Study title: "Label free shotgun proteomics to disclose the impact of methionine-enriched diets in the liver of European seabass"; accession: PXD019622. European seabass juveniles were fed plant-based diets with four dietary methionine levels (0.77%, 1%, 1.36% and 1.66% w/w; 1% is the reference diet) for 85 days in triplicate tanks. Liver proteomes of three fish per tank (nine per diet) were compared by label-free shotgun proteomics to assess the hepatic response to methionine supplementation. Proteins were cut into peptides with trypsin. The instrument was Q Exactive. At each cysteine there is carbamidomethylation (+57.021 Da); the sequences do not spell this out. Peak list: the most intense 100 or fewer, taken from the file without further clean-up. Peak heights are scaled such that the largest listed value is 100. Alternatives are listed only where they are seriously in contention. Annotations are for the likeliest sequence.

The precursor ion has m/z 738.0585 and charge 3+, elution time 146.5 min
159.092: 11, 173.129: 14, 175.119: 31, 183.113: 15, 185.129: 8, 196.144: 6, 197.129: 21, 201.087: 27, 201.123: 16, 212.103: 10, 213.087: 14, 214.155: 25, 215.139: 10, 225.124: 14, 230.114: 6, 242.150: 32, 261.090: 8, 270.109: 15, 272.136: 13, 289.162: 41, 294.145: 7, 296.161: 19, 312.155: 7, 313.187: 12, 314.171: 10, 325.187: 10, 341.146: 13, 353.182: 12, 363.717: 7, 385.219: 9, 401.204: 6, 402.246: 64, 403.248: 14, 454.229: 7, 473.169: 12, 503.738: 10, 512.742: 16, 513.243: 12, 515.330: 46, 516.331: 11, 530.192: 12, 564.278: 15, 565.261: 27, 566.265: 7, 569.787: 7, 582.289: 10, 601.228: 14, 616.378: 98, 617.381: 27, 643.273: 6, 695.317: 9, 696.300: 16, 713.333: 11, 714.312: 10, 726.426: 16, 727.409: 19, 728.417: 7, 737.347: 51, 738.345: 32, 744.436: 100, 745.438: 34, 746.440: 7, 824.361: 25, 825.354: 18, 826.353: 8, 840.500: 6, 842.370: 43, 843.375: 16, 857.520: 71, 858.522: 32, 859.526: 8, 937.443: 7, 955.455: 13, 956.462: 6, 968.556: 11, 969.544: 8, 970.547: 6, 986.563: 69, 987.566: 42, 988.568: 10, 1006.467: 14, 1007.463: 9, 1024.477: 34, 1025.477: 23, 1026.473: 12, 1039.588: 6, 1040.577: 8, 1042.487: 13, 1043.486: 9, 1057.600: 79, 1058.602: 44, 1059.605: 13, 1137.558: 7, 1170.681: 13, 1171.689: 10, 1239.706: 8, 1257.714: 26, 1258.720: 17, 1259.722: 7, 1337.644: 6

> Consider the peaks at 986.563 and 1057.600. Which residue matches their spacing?
The match is alanine (A): gap 71.037, residue mass 71.037.

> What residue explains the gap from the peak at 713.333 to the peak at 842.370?
The separation is 129.037, consistent with glutamate (E) at residue mass 129.043.

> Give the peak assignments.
{"175.12": "y1 +R", "289.16": "y2 +N", "402.25": "y3 +L", "515.33": "y4 +I", "616.38": "y5 +T", "744.44": "y6 +Q", "857.52": "y7 +L", "986.56": "y8 +E", "1057.60": "y9 +A", "1170.68": "y10 +L", "1257.71": "y11 +S", "242.15": "b2 +QL", "313.19": "b3 +A", "582.29": "b6 +GPD", "713.33": "b7 +M", "842.37": "b8 +E", "955.46": "b9 +I", "1042.49": "b10 +S", "272.14": "y2-NH3", "385.22": "y3-NH3", "726.43": "y6-H2O", "727.41": "y6-NH3", "363.72": "y6-H2O^2", "840.50": "y7-NH3", "968.56": "y8-H2O", "969.54": "y8-NH3", "1039.59": "y9-H2O", "1040.58": "y9-NH3", "1239.71": "y11-H2O", "225.12": "b2-NH3", "296.16": "b3-NH3", "353.18": "b4-NH3", "564.28": "b6-H2O", "565.26": "b6-NH3", "695.32": "b7-H2O", "696.30": "b7-NH3", "824.36": "b8-H2O", "937.44": "b9-H2O", "1024.48": "b10-H2O", "1137.56": "b11-H2O", "1337.64": "b13-H2O", "214.16": "a2", "173.13": "int. IS-CO", "183.11": "int. IS-H2O", "185.13": "int. LA", "197.13": "int. TI-H2O", "201.09": "int. AE", "201.12": "int. IS", "212.10": "int. QT-H2O", "213.09": "int. PD", "215.14": "int. TI", "230.11": "int. QT", "261.09": "int. ME", "270.11": "int. GPD", "314.17": "int. LAE", "341.15": "int. AGPD", "401.20": "int. SLAE", "473.17": "int. PDME", "403.25": "y3 isotope", "516.33": "y4 isotope", "566.27": "b6-NH3 isotope", "617.38": "y5 isotope", "728.42": "y6-NH3 isotope", "745.44": "y6 isotope", "746.44": "y6 2nd isotope", "843.38": "b8 isotope", "858.52": "y7 isotope", "859.53": "y7 2nd isotope", "956.46": "b9 isotope", "970.55": "y8-NH3 isotope", "987.57": "y8 isotope", "988.57": "y8 2nd isotope", "1025.48": "b10-H2O isotope", "1026.47": "b10-H2O 2nd isotope", "1043.49": "b10 isotope", "1058.60": "y9 isotope", "1059.61": "y9 2nd isotope", "1171.69": "y10 isotope", "1258.72": "y11 isotope", "1259.72": "y11 2nd isotope"}

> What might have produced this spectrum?
QLAGPDMEISLAELQTILNR
Certainty: 99%

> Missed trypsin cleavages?
No.

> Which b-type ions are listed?
b2, b3, b6, b7, b8, b9 and b10.